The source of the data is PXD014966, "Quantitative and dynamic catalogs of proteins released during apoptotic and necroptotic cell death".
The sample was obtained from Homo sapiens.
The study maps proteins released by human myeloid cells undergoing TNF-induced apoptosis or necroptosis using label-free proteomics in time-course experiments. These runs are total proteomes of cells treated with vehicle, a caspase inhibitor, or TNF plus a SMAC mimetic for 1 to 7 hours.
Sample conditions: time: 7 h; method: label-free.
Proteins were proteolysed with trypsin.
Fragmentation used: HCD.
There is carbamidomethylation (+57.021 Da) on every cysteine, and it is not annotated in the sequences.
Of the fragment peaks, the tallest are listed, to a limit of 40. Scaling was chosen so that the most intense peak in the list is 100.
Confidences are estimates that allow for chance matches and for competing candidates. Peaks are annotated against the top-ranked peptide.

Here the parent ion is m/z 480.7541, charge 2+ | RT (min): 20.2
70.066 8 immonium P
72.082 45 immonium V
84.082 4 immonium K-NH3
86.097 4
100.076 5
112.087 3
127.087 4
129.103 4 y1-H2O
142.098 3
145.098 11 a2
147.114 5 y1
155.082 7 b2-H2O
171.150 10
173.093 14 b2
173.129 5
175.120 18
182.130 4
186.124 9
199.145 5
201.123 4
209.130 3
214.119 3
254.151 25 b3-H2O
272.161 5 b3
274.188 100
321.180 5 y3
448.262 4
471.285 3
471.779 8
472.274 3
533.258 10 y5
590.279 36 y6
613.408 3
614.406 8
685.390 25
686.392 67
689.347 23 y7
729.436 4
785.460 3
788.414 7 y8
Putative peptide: ATVVGPDSSK
Certainty: very high
Modifications: none | Formula: C40H69N11O16 | Matched intensity: 41% | Cleavages seen: 6 of 9 | Protein: Protein RRP5 homolog (PDCD11, Q14690) | Taxon: Homo sapiens | Precursor neutral mass: 959.494 Da